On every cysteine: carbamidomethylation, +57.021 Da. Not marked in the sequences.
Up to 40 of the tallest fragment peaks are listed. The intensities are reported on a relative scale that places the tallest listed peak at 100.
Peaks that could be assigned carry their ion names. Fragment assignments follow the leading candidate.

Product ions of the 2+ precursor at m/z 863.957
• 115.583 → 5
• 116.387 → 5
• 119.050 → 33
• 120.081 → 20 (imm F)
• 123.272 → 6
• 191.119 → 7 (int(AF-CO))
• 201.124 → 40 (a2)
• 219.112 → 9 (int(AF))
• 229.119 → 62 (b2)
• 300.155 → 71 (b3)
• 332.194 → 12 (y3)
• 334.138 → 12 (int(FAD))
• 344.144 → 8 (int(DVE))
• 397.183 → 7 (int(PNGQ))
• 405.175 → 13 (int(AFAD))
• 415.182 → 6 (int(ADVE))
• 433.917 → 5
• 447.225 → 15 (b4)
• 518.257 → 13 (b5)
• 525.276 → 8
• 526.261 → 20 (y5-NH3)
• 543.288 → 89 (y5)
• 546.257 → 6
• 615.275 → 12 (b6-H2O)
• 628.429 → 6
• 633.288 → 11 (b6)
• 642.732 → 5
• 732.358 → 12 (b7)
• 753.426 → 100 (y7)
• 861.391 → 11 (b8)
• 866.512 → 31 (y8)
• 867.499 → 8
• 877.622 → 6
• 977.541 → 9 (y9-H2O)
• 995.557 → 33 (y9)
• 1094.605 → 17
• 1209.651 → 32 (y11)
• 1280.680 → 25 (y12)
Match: DLAFADVELPLPNGQK
Chance of being right: 99%
Lower-ranked matches: none in contention
Modified residues: none | Chemical formula: C78H123N19O25 | Calculated mass: 1725.8938 Da | Share of listed intensity explained: 86% | Backbone bonds with an ion: 10 of 15 | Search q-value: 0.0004 | Protein match: Protein-L-isoaspartate O-methyltransferase (C7S16_1792, A0AAW9D376) | Observed mass: 1725.899 Da | Residues whose order the peaks leave open: D1-L2, P10-L11, P12-N13, G14-K16

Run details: The study's record names Homo sapiens and Burkholderia thailandensis. The study applies BONCAT labelling (azidonorleucine incorporated through an engineered methionyl-tRNA synthetase, then biotin click chemistry and streptavidin enrichment) to Burkholderia thailandensis. It profiles the bacterial proteome during infection of A549 human lung epithelial cells and compares it with bacterial monoculture in LB. Input lysates and enriched eluates were analysed, with three biological replicates per condition for the quantitative comparison. Conditions of this sample: extract: total lysate (input); fraction: gel band 10. The peptides result from digestion with trypsin. The mass spectrometer was Q Exactive.